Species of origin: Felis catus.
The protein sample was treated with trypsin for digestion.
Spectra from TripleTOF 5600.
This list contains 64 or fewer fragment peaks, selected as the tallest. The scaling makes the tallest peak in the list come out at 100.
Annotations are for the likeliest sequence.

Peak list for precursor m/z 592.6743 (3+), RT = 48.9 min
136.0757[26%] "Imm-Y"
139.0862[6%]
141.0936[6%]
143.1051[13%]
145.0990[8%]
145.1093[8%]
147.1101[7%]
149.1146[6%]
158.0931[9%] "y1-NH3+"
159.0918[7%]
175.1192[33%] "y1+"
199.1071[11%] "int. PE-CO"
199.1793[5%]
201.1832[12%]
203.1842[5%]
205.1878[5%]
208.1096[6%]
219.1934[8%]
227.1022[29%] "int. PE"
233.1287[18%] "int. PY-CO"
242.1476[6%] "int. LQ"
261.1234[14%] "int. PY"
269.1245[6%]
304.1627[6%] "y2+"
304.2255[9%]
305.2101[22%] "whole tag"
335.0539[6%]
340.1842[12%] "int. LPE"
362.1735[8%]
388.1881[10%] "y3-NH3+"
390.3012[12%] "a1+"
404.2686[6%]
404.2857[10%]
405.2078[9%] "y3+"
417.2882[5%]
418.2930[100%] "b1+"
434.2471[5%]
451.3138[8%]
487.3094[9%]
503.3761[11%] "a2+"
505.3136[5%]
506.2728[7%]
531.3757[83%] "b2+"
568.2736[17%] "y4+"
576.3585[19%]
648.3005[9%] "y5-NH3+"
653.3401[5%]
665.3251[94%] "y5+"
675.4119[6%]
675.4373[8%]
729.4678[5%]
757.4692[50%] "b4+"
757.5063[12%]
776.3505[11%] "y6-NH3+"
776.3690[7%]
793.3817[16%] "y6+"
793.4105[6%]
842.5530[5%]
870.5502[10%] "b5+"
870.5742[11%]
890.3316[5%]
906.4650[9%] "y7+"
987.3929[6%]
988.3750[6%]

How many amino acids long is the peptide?
12 residues in total.

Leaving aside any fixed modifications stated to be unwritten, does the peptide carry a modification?
Yes. What should be reported: an iTRAQ 8-plex tag on the N-terminus.

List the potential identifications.
(itraq8)-LLPELLQPYTER
ID confidence: almost certain, 99%